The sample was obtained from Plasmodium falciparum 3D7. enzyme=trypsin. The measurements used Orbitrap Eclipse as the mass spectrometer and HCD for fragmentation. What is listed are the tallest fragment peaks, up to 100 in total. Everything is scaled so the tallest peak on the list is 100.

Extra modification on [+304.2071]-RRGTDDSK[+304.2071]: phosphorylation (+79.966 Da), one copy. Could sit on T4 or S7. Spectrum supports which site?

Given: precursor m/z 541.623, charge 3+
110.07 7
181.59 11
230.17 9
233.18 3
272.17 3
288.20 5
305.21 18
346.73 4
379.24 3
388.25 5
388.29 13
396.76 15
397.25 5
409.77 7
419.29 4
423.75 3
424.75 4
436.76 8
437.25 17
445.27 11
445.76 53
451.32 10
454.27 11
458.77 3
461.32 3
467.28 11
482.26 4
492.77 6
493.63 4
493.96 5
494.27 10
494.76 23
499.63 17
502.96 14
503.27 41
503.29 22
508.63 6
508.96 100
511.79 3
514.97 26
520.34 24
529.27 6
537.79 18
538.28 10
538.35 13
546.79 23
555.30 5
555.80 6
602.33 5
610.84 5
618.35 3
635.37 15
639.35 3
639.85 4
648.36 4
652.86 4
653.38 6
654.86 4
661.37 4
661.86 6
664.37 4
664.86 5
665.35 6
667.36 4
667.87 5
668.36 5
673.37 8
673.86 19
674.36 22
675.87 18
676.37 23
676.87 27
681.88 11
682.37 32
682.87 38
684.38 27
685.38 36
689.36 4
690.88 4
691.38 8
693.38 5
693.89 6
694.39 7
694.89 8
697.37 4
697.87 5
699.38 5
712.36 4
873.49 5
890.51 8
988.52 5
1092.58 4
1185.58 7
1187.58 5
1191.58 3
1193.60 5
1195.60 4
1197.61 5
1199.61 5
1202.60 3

On the basis of b5++ at 445.76, b6++ at 503.27 and b5 at 890.51, the site that fits is S7, not T4. site: S7 | peptide: [+304.2071]-RRGTDDS[+79.9663]K[+304.2071].

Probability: 0.98
Marked peaks:
intact tag 305.21
b4-H2O++ 379.24
b4++ 388.25
b5-H2O++ 436.76
b5-NH3++ 437.25
b5++ 445.76
y1 451.32
b1 461.32
b6-H2O++ 494.27
b6-NH3++ 494.76
b6++ 503.27
precursor-H3PO4+++ 508.96
y2-H3PO4 520.34
b7-H3PO4++ 537.79
y3-H3PO4 635.37
b5-NH3 873.49
b5 890.51
b6-NH3 988.52